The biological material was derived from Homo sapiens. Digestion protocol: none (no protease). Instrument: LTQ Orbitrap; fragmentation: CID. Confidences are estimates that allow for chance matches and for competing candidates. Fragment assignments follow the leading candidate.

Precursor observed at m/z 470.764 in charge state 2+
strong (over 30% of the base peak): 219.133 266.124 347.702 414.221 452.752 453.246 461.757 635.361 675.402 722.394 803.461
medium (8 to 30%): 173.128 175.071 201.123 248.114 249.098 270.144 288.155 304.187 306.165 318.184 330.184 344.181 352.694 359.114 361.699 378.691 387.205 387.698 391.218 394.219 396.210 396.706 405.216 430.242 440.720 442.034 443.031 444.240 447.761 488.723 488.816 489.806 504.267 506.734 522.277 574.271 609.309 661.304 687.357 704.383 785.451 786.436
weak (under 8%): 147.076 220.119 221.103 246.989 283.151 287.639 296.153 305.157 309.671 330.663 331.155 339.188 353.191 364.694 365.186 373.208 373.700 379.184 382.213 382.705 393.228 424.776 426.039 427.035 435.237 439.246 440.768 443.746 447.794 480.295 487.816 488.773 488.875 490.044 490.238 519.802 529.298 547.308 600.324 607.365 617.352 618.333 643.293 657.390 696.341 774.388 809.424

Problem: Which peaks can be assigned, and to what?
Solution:
219.133	y2
306.165	y3
547.308	y5
675.402	y6
803.461	y7
266.124	b2
394.219	b3
522.277	b4
635.361	b5
318.184	b5^2
722.394	b6
361.699	b6^2
809.424	b7
405.216	b7^2
201.123	y2-18
288.155	y3-18
529.298	y5-18
657.390	y6-18
785.451	y7-18
786.436	y7-17
393.228	y7-18^2
248.114	b2-18
249.098	b2-17
504.267	b4-18
617.352	b5-18
618.333	b5-17
309.671	b5-17^2
704.383	b6-18
352.694	b6-18^2
396.210	b7-18^2
396.706	b7-17^2
607.365	a5
461.757	prec-18^2
147.076	internal SS-28
175.071	internal SS

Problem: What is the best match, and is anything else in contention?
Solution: HQKQISSL
Probability correct: 99%

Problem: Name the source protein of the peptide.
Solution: Kinesin-1 heavy chain (KIF5B, P33176), residues 712 to 719.

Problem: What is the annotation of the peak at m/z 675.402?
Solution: The peak at m/z 675.402 is the ion y6, which here means the last 6 residues (KQISSL), charge 1+.

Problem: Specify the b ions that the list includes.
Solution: b2, b3, b4, b5, b6 and b7.